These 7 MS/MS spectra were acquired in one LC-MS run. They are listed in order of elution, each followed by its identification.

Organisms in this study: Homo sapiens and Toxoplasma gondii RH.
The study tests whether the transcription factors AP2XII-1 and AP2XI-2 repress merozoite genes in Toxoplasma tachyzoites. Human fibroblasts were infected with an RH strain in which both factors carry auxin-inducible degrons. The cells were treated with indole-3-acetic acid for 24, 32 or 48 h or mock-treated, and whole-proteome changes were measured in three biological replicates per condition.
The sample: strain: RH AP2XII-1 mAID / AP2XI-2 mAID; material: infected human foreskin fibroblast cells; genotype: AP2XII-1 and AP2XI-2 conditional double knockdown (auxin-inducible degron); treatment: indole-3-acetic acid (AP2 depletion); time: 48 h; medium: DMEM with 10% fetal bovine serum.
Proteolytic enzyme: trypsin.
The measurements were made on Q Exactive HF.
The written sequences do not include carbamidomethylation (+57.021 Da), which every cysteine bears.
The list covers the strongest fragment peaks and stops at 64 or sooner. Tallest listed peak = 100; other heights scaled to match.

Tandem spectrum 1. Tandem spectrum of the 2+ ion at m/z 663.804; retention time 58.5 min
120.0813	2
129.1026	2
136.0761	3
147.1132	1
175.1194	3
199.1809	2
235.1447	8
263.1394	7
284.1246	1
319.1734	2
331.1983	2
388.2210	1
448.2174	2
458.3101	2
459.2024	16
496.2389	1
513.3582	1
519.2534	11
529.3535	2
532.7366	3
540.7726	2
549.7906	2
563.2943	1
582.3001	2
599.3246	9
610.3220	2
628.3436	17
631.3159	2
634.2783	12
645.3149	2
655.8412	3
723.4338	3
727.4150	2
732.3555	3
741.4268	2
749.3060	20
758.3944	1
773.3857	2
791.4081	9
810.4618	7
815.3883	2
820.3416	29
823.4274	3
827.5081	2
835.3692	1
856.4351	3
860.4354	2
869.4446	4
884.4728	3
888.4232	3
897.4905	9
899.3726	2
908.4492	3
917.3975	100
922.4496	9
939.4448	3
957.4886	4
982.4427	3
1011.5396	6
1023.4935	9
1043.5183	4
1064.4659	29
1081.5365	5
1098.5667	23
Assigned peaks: 175.12 -> y1, 319.17 -> y3, 448.22 -> y4, 519.25 -> y5, 634.28 -> y6, 749.31 -> y7, 820.34 -> y8, 917.40 -> y9, 459.20 -> y9^2, 1064.47 -> y10, 532.74 -> y10^2, 263.14 -> b2, 235.14 -> a2, 284.12 -> internal PAD, 120.08 -> immonium F, 136.08 -> immonium Y
Likeliest peptide: VYFPADDAESGR
Estimated confidence: 0.99
Other candidates: nothing close

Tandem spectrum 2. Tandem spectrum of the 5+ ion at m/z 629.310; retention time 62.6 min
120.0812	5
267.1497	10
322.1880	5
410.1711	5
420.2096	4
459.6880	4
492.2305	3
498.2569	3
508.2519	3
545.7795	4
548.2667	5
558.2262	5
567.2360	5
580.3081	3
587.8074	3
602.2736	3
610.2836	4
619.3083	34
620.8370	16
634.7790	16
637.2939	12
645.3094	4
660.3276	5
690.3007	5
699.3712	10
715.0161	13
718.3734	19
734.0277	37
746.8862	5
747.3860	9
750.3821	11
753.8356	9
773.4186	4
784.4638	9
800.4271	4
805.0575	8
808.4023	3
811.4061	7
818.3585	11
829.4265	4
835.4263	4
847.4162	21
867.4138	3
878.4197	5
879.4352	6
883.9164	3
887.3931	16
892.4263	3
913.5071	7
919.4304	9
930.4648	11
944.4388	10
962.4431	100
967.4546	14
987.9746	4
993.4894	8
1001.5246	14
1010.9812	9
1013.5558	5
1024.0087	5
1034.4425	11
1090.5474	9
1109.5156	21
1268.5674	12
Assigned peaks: 492.23 -> y5, 887.39 -> y8, 1034.44 -> y9, 1268.57 -> y11, 634.78 -> y11^2, 967.45 -> y17^2, 645.31 -> y17^3, 1010.98 -> y18^2, 867.41 -> y23^3, 690.30 -> y12-NH3^2, 753.84 -> y13-H2O^2, 818.36 -> y14-NH3^2, 120.08 -> immonium F
Likeliest peptide: VSTPGTLEVHTSPALQQQPHFHEEAAGHH
Estimated confidence: 0.90
Other candidates: nothing close
Probably mixed in: FFDEVAQDTGK/2 at m/z 628.80, with 410.17 -> b3, 420.21 -> y4, 548.27 -> y5, 619.31 -> y6, 718.37 -> y7, 847.42 -> y8, 962.44 -> y9, 1109.52 -> y10

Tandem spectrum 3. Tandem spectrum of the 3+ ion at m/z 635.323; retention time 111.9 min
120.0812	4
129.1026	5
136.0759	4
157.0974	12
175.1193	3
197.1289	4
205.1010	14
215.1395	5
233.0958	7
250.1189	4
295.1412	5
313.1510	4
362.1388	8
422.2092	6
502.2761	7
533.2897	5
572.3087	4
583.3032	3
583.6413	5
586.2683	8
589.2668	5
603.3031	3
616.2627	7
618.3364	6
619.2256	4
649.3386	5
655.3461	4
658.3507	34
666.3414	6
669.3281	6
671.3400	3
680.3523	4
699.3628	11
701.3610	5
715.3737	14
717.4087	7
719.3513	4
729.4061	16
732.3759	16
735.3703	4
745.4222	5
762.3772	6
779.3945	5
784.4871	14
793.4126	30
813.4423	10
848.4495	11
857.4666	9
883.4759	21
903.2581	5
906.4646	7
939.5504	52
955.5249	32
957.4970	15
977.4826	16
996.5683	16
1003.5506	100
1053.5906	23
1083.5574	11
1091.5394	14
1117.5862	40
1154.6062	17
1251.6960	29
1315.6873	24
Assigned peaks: 793.41 -> y6, 1003.55 -> y8, 502.28 -> y8^2, 1117.59 -> y9, 1315.69 -> y11, 658.35 -> y11^2, 715.37 -> y12^2, 233.10 -> b2, 362.14 -> b3, 589.27 -> b5, 129.10 -> y1-H2O, 939.55 -> y8-CH4SO, 1053.59 -> y9-CH4SO, 1251.70 -> y11-CH4SO, 205.10 -> a2, 295.14 -> internal NPT-H2O, 313.15 -> internal NPT, 616.26 -> internal PIM[Oxidation]EE
Likeliest peptide: TMEINPTNPIM[Oxidation]EELKK
Estimated confidence: 0.90
Other candidates: nothing close

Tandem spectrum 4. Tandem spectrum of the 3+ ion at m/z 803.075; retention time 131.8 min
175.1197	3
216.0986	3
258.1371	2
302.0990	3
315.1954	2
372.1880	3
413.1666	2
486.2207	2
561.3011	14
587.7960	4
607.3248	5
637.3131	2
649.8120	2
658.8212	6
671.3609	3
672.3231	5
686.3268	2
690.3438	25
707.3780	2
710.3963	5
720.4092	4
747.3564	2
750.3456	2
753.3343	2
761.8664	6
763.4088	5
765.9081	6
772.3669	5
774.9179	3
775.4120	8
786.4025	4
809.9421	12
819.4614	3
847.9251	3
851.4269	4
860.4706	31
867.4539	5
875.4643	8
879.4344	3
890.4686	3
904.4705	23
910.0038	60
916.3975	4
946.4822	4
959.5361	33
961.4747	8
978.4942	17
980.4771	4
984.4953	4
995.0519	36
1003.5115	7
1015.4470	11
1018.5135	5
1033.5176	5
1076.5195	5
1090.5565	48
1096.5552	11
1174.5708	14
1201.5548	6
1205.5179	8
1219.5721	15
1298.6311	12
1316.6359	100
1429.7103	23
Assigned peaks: 175.12 -> y1, 561.30 -> y5, 690.34 -> y6, 904.47 -> y8, 1033.52 -> y9, 1090.56 -> y10, 1219.57 -> y11, 1316.64 -> y12, 658.82 -> y12^2, 1429.71 -> y13, 847.93 -> y15^2, 1018.51 -> y18^2, 1096.56 -> y20^2, 216.10 -> b2, 372.19 -> b4, 978.49 -> b9, 672.32 -> y6-H2O, 786.40 -> y7-NH3, 1201.55 -> y11-H2O, 1298.63 -> y12-H2O, 649.81 -> y12-H2O^2, 961.47 -> b9-NH3, 413.17 -> internal PEGE
Likeliest peptide: NTGVVLEHQLPEGETIEGLSER
Estimated confidence: 0.99
Other candidates: nothing close

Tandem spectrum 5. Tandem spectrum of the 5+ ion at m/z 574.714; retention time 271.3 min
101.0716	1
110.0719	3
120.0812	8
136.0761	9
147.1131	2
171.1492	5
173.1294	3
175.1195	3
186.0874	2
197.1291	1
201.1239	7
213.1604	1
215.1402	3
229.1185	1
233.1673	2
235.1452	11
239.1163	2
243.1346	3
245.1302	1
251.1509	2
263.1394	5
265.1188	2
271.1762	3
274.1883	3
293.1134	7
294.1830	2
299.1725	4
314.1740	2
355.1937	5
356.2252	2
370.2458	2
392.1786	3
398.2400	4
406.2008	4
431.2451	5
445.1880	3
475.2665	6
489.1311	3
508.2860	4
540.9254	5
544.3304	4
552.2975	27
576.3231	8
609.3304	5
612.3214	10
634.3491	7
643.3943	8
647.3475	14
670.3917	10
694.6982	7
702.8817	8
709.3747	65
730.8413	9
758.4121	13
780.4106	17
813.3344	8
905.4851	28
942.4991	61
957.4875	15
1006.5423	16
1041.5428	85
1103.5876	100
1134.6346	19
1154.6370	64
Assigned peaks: 175.12 -> y1, 274.19 -> y2, 475.27 -> y4, 612.32 -> y5, 709.37 -> y6, 355.19 -> y6^2, 780.41 -> y7, 1041.54 -> y9, 634.35 -> y11^2, 702.88 -> y12^2, 314.17 -> b3, 171.15 -> a2, 110.07 -> immonium H, 120.08 -> immonium F
Likeliest peptide: VVDISELHTTGSLLHLLNFAPHSNVR
Estimated confidence: 0.90
Other candidates: nothing close
Probably mixed in: VYEILPTFDVLHFK/3 at m/z 574.32, with 147.11 -> y1, 263.14 -> b2, 294.18 -> y2, 431.25 -> y3, 643.39 -> y5, 905.49 -> y7, 1006.54 -> y8, 1103.59 -> y9

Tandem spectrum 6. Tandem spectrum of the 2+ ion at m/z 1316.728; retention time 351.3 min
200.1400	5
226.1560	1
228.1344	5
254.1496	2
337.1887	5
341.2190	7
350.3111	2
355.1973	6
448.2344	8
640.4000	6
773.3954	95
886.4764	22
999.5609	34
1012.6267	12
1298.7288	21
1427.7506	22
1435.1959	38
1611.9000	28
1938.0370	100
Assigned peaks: 448.23 -> y3, 773.40 -> y6, 886.48 -> y7, 999.56 -> y8, 1938.04 -> y17, 228.13 -> b2, 341.22 -> b3, 200.14 -> a2, 254.15 -> internal PGV, 355.20 -> internal PGVT
Likeliest peptide: NLLPGVTPETALEQGILLPLDICR
Estimated confidence: 0.90
Other candidates: nothing close

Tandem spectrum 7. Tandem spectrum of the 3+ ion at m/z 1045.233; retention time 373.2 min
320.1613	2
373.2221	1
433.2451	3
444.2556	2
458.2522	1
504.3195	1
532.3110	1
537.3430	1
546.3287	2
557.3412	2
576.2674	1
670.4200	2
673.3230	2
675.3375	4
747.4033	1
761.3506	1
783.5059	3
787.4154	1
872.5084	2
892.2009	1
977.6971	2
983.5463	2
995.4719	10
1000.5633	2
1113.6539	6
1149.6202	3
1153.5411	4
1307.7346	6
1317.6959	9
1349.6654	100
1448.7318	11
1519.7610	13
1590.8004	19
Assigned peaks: 458.25 -> y3, 761.35 -> y6, 995.47 -> y8, 1153.54 -> y10, 1349.67 -> y12, 675.34 -> y12^2, 1448.73 -> y13, 1519.76 -> y14, 1590.80 -> y15, 433.25 -> b4, 532.31 -> b5, 1149.62 -> b10, 1317.70 -> b12, 504.32 -> a5, 320.16 -> internal VGY, 537.34 -> internal PALIAA
Likeliest peptide: LVGYVILEDFPALIAAVPVSAPHSSEPWR
Estimated confidence: 0.90
Other candidates: nothing close